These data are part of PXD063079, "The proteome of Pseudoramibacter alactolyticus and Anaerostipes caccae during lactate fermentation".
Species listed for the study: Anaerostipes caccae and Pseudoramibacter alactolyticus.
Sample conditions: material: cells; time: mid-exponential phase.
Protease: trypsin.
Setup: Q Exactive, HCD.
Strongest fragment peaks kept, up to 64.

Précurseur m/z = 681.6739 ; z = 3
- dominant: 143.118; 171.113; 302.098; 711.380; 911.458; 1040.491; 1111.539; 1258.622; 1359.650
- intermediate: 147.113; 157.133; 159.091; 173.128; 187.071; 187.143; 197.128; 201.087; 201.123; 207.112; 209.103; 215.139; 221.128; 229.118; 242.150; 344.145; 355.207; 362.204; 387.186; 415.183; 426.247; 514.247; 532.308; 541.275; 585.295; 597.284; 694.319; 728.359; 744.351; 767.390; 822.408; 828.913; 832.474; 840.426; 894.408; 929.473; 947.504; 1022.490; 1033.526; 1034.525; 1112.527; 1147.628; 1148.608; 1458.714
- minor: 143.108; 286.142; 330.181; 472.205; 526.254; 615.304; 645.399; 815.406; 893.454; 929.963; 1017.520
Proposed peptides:
1. AVADDIVTFAEAEGLDAHAK [0.99]
Molecular formula: C89H139N23O32 | Backbone bonds with an ion: 15 of 19 | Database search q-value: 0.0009 | Protein: Histidinol dehydrogenase (hisD, E6MGI4) | Precursor neutral mass: 2042.000 Da | Order taken from the database: A1-V2, G14-L15, H18-A19
Peak labels: 143.118 = a2, 171.113 = b2, 1359.650 = y13, 911.458 = y9, 711.380 = y7, 1111.539 = y11, 1040.491 = y10, 302.098 = internal ADD, 1258.622 = y12, 415.183 = internal ADDI, 840.426 = y8, 426.247 = y4, 355.207 = y3, 201.123 = y2-NH3, 541.275 = y5, 1458.714 = y14, 344.145 = internal DDI, 822.408 = y8-H2O, 147.113 = y1, 1022.490 = y10-H2O, 201.087 = internal AE, 229.118 = internal DI, 242.150 = b3, 767.390 = b8-H2O, 187.071 = internal AD, 585.295 = b6, 209.103 = internal AH, 472.205 = b5, 286.142 = internal VAD, 893.454 = y9-H2O